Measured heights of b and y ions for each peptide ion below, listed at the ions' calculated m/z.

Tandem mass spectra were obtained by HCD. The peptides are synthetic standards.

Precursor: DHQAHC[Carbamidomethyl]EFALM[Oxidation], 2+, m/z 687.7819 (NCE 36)
166.0532 | 1000 y(1); 253.0931 | 350 b(2); 279.1373 | 470 y(2); 350.1744 | 40 y(3); 375.1428 | 110 b(6)^2+; 381.1517 | 130 b(3); 439.6641 | 610 b(7)^2+; 452.1888 | 150 b(4)
513.1983 | 480 b(8)^2+; 548.7169 | 250 b(9)^2+; 589.2477 | 160 b(5); 749.2784 | 90 b(6); 878.3210 | 160 b(7); 1025.3894 | 150 b(8); 1096.4265 | 190 b(9); 1209.5106 | 30 b(10)

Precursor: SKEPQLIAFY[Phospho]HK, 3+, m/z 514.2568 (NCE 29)
147.1128 | 70 y(1); 216.1343 | 140 b(2); 284.1717 | 60 y(2); 285.6477 | 50 b(5)^2+; 337.6385 | 70 y(4)^2+; 342.1898 | 70 b(6)^2+; 345.1768 | 150 b(3); 373.1571 | 220 y(5)^2+
429.6991 | 50 y(6)^2+; 527.2014 | 130 y(3); 570.2882 | 220 b(5); 598.7968 | 220 y(9)^2+; 674.2698 | 270 y(4); 683.3723 | 540 b(6); 745.3069 | 1000 y(5); 858.3910 | 240 y(6)
971.4750 | 140 y(7)

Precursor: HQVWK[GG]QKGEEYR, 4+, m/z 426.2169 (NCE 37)
175.1190 | 650 y(1); 266.1248 | 740 b(2); 338.1823 | 710 y(2); 365.1932 | 630 b(3); 391.1956 | 90 y(6)^2+; 467.2249 | 320 y(3); 551.2725 | 100 b(4); 596.2675 | 190 y(4)
653.2889 | 1000 y(5); 781.3839 | 440 y(6); 909.4424 | 250 y(7)

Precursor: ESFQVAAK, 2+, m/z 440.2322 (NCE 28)
147.1128 | 350 y(1); 217.0819 | 70 b(2); 218.1499 | 430 y(2); 258.6606 | 30 y(5)^2+; 289.1870 | 1000 y(3); 332.1949 | 230 y(6)^2+; 375.7109 | 30 y(7)^2+; 388.2554 | 940 y(4)
516.3140 | 560 y(5); 663.3824 | 430 y(6); 750.4145 | 150 y(7)

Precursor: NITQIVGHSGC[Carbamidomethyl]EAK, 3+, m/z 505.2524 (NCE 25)
147.1128 | 10 y(1); 218.1499 | 40 y(2); 228.1343 | 100 b(2); 329.1819 | 20 b(3); 423.1822 | 30 y(8)^2+; 472.7164 | 50 y(9)^2+; 529.2584 | 80 y(10)^2+; 564.2446 | 10 y(5)
584.2824 | 30 b(11)^2+; 593.2877 | 80 y(11)^2+; 643.8115 | 1000 y(12)^2+; 651.2767 | 40 y(6); 700.3536 | 30 y(13)^2+; 788.3356 | 20 y(7); 845.3571 | 90 y(8); 944.4254 | 80 y(9)
1057.5095 | 40 y(10)

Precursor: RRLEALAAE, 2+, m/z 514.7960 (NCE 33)
148.0604 | 540 y(1); 219.0975 | 460 y(2); 278.1717 | 400 b(4)^2+; 290.1347 | 90 y(3); 313.2095 | 50 b(2); 313.6903 | 200 b(5)^2+; 370.2323 | 550 b(6)^2+; 405.7509 | 1000 b(7)^2+
426.2935 | 50 b(3); 441.2694 | 760 b(8)^2+; 555.3362 | 40 b(4); 739.4573 | 80 b(6); 810.4944 | 140 b(7); 881.5316 | 40 b(8)

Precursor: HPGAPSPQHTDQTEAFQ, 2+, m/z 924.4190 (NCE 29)
147.0764 | 40 y(1); 235.1190 | 1000 b(2); 292.1404 | 30 b(3); 294.1448 | 40 y(2); 363.1775 | 140 b(4); 365.1819 | 10 y(3); 455.2199 | 10 b(9)^2+; 505.7438 | 20 b(10)^2+
547.2623 | 70 b(6); 563.2573 | 50 b(11)^2+; 595.2722 | 10 y(5); 627.2865 | 120 b(12)^2+; 677.8104 | 100 b(13)^2+; 742.3317 | 440 b(14)^2+; 772.3737 | 90 b(8); 777.8502 | 770 b(15)^2+
838.3577 | 10 y(7); 851.3844 | 280 b(16)^2+; 855.8895 | 80 y(16)^2+; 909.4326 | 80 b(9); 1010.4802 | 60 b(10); 1076.4644 | 40 y(9); 1125.5072 | 50 b(11); 1253.5658 | 40 b(12)
1301.5757 | 50 y(11); 1354.6134 | 20 b(13); 1483.6560 | 20 b(14); 1485.6605 | 80 y(13); 1554.6931 | 40 b(15); 1556.6976 | 20 y(14); 1613.7190 | 150 y(15); 1710.7719 | 40 y(16)

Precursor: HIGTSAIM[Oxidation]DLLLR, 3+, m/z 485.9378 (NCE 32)
175.1190 | 290 y(1); 251.1503 | 210 b(2); 288.2030 | 200 y(2); 308.1717 | 20 b(3); 388.7204 | 60 y(6)^2+; 401.2871 | 380 y(3); 409.2194 | 40 b(4); 445.2624 | 40 y(7)^2+
496.2514 | 130 b(5); 514.3712 | 390 y(4); 567.2885 | 1000 b(6); 629.3981 | 880 y(5); 680.3726 | 410 b(7); 776.4335 | 490 y(6); 889.5176 | 50 y(7); 942.4349 | 80 b(9)

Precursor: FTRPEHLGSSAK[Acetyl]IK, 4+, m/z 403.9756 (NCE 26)
147.1128 | 280 y(1); 215.6548 | 50 y(3)^2+; 251.1734 | 40 y(4)^2+; 260.1969 | 470 y(2); 294.6894 | 30 y(5)^2+; 313.4996 | 50 b(8)^3+; 342.5103 | 40 b(9)^3+; 384.6930 | 510 b(6)^2+
405.2245 | 50 b(3); 430.3024 | 1000 y(3); 441.2350 | 190 b(7)^2+; 455.5930 | 30 y(12)^3+; 469.7458 | 540 b(8)^2+; 489.2756 | 390 y(13)^3+; 501.3395 | 320 y(4); 513.2618 | 370 b(9)^2+
556.7778 | 240 b(10)^2+; 588.3715 | 130 y(5); 592.2964 | 140 b(11)^2+; 604.8353 | 10 y(11)^2+; 631.3198 | 100 b(5); 675.4036 | 80 y(6); 677.3491 | 30 b(12)^2+; 732.4250 | 160 y(7)
768.3787 | 290 b(6); 845.5091 | 30 y(8); 881.4628 | 40 b(7); 938.4843 | 20 b(8)

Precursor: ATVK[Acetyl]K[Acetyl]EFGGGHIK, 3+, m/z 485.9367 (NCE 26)
147.1128 | 100 y(1); 173.0921 | 240 b(2); 256.1530 | 30 y(5)^2+; 260.1969 | 60 y(2); 272.1605 | 20 b(3); 284.6637 | 100 y(6)^2+; 306.6894 | 60 b(5)^2+; 358.1979 | 230 y(7)^2+
371.2107 | 60 b(6)^2+; 422.7192 | 10 y(8)^2+; 442.2660 | 80 b(4); 454.2773 | 20 y(4); 507.7720 | 180 y(9)^2+; 511.2987 | 230 y(5); 568.3202 | 1000 y(6); 592.8248 | 620 y(10)^2+
612.3715 | 110 b(5); 642.3589 | 670 y(11)^2+; 692.8828 | 130 y(12)^2+; 715.3886 | 490 y(7); 741.4141 | 220 b(6); 844.4312 | 190 y(8); 1014.5367 | 180 y(9)

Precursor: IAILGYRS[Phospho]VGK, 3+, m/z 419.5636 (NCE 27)
147.1128 | 280 y(1); 185.1284 | 1000 b(2); 204.1343 | 210 y(2); 298.2125 | 160 b(3); 303.2027 | 80 y(3); 423.6971 | 340 y(7)^2+; 480.2391 | 610 y(8)^2+; 536.7812 | 680 y(9)^2+
572.2997 | 990 y(10)^2+; 789.3655 | 50 y(6); 846.3870 | 360 y(7); 959.4710 | 210 y(8)

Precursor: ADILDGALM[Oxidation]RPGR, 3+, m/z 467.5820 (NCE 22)
187.0713 | 70 b(2); 300.1554 | 170 b(3); 373.2105 | 10 y(6)^2+; 408.7291 | 10 y(7)^2+; 413.2395 | 40 b(4); 437.2398 | 200 y(8)^2+; 494.7533 | 820 y(9)^2+; 528.2664 | 20 b(5)
551.2953 | 1000 y(10)^2+; 607.8373 | 380 y(11)^2+; 665.3508 | 120 y(12)^2+